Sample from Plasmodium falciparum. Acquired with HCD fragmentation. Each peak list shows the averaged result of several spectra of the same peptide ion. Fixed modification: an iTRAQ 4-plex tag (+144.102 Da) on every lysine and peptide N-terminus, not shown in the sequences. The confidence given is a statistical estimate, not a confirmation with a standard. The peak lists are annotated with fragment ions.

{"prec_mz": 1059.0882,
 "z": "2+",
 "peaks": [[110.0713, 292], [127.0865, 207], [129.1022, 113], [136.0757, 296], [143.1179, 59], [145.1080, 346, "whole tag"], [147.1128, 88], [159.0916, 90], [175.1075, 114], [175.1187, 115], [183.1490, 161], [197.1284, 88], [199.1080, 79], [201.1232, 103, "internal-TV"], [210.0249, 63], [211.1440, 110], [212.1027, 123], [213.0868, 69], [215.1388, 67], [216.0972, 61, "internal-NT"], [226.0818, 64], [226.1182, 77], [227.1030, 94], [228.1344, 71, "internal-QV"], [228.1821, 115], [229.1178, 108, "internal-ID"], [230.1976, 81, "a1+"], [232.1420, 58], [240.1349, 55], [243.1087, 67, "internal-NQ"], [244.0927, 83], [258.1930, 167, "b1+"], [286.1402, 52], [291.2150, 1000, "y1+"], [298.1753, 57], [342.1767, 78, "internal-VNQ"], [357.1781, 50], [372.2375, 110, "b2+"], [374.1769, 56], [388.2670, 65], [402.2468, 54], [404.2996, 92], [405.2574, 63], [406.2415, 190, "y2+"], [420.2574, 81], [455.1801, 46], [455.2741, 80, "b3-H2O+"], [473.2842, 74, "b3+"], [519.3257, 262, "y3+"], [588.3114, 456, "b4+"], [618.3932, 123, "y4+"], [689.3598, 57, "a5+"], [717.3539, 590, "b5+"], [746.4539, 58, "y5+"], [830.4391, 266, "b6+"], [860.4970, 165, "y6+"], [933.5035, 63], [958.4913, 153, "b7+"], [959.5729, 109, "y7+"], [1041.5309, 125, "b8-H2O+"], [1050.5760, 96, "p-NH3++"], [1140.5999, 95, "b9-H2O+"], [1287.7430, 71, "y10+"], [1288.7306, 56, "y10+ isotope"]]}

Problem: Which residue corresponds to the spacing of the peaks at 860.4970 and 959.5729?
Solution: The step is 99.0759; valine (V) has residue mass 99.0684 and matches it.

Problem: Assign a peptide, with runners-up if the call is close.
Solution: LNTDEIQTVVNQVIDK (confidence 99%)

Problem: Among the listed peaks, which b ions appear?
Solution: b1, b2, b3, b4, b5, b6 and b7.

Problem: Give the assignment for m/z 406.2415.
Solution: The signal at m/z 406.2415 is annotated y2+: the last 2 residues (DK), charge 1+.

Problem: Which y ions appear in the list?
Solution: y1, y2, y3, y4, y5, y6, y7 and y10.